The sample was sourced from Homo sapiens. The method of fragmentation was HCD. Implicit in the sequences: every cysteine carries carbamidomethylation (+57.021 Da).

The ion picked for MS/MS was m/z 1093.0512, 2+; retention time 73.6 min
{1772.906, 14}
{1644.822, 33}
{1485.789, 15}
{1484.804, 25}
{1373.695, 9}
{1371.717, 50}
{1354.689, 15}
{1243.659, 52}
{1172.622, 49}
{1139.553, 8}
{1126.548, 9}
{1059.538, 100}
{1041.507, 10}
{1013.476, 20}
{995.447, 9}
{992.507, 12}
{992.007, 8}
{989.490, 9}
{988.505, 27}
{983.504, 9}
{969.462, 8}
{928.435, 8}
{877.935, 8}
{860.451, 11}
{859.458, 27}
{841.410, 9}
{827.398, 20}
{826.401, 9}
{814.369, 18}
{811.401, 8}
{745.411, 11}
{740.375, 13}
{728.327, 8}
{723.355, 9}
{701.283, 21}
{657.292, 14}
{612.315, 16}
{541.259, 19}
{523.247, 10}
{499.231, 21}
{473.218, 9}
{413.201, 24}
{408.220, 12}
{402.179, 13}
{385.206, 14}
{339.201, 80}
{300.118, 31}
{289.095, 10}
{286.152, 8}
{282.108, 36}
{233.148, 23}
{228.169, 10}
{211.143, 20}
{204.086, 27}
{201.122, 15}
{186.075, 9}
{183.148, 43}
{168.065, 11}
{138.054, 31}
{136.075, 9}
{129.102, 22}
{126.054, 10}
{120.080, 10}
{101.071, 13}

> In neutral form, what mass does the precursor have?
It comes to 2184.088 Da, via (m/z − 1.00728) × 2.

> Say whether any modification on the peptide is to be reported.
No.

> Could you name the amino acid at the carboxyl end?
Residue: leucine or isoleucine (L/I).

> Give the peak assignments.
{"y2 +TL": 233.15, "y7": 745.41, "y8 +N": 859.46, "y9 +E": 988.51, "y10 +A": 1059.54, "y11 +I": 1172.62, "y12 +A": 1243.66, "y13 +Q": 1371.72, "y14 +I": 1484.80, "y15 +C": 1644.82, "y16 +Q": 1772.91, "y18(2+) +PI": 992.01, "b3 +DSP": 300.12, "b4 +I": 413.20, "b5 +Q": 541.26, "b6 +C": 701.28, "b7 +I": 814.37, "b9 +QA": 1013.48, "b10 +I": 1126.55, "y13-NH3": 1354.69, "y16-H2O(2+)": 877.94, "y18-NH3(2+)": 983.50, "b3-H2O": 282.11, "b5-H2O": 523.25, "b9-H2O": 995.45, "a4": 385.21, "int. PI-CO": 183.15, "int. VT": 201.12, "int. PI": 211.14, "int. QC": 289.10, "int. PIQ": 339.20, "int. IQC": 402.18, "int. CIQA": 473.22, "int. PIQC": 499.23, "int. PIQCI": 612.32, "int. PIQCIQ": 740.38, "Imm-Q": 101.07, "y18(2+) iso1": 992.51}

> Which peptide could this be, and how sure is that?
DSPIQCIQAIAENRADAVTL
Est. probability: 99%

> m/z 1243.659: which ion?
Assignment for m/z 1243.659: y12, i.e. the last 12 residues (AIAENRADAVTL), charge 1+.

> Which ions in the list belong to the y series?
y2, y7, y8, y9, y10, y11, y12, y13, y14, y15, y16 and y18.

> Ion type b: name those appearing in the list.
b3, b4, b5, b6, b7, b9 and b10.